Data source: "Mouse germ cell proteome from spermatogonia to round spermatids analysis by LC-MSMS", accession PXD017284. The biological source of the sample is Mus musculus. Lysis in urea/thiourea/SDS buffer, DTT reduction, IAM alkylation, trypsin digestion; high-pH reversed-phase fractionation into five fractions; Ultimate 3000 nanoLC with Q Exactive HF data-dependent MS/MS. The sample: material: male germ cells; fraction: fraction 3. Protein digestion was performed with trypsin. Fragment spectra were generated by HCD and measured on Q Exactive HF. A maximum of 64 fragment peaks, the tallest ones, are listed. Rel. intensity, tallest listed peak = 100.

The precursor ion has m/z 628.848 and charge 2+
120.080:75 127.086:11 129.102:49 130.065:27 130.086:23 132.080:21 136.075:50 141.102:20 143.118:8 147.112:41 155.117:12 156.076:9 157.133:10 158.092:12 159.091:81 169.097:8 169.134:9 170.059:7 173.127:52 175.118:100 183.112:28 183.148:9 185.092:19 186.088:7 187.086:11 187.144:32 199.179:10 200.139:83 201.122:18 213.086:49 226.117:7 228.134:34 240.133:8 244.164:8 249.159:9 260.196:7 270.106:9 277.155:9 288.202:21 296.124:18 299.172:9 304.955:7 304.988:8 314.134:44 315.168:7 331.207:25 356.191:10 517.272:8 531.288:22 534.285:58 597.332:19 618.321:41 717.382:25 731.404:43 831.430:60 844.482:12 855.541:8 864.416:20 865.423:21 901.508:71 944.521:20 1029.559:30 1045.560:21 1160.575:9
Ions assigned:
175.118  y1 +R
331.207  y3 +GV
531.288  y5 +AE
618.321  y6 +S
731.404  y7 +L
844.482  y8 +L
901.508  y9 +G
1029.559  y10 +Q
228.134  b2 +NL
356.191  b3 +Q
158.092  y1-NH3
200.139  a2
299.172  internal-LQG
Proposed peptide: NLQGLLSAEGVR (firm)
Mods: none | Chemical formula: C53H93N17O18 | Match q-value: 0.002 | Protein match: Protein misato homolog 1 (Msto1, Q2YDW2) | Taxon: Mus musculus | Observed mass: 1255.681 Da | Termini: one end was not made by the enzyme